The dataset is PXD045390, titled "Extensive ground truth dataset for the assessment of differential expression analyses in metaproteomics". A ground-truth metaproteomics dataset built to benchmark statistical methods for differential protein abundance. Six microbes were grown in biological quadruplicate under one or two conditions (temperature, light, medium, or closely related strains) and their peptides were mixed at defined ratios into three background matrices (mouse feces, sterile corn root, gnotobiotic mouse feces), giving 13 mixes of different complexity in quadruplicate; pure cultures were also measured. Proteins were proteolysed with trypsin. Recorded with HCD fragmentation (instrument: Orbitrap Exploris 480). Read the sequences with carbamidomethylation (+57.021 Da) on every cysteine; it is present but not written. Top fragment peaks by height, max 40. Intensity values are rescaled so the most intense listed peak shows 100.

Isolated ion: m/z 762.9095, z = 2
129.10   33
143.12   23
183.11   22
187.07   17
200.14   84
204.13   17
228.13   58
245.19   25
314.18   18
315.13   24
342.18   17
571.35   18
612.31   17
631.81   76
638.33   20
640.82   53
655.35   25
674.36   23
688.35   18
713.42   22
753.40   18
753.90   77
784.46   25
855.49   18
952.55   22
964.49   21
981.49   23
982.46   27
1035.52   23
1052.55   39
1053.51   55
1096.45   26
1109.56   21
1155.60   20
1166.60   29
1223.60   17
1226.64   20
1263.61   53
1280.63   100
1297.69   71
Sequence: QVAAERPASAAGGGGII (confidence 99%)
Molecular formula: C64H109N21O22; Monoisotopic mass: 1523.8056 Da; Precursor error: -0.8 ppm; Share of listed intensity explained: 66%; Cleavages seen: 9 of 16; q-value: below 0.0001; Order not fixed by the main ion series: Q1-V2, E5-R6, P7-A11
Annotated peaks: 245.19 [y2], 1155.60 [y13], 1226.64 [y14], 1297.69 [y15], 228.13 [b2], 655.35 [b6], 1052.55 [b11], 1109.56 [b12], 1166.60 [b13], 1223.60 [b14], 612.31 [b14²⁺], 1280.63 [b15], 640.82 [b15²⁺], 638.33 [b6-NH3], 964.49 [b10-NH3], 1035.52 [b11-NH3], 1263.61 [b15-NH3], 631.81 [b15-H2O²⁺], 688.35 [b16-H2O²⁺], 200.14 [a2], 753.90 [precursor-H2O²⁺]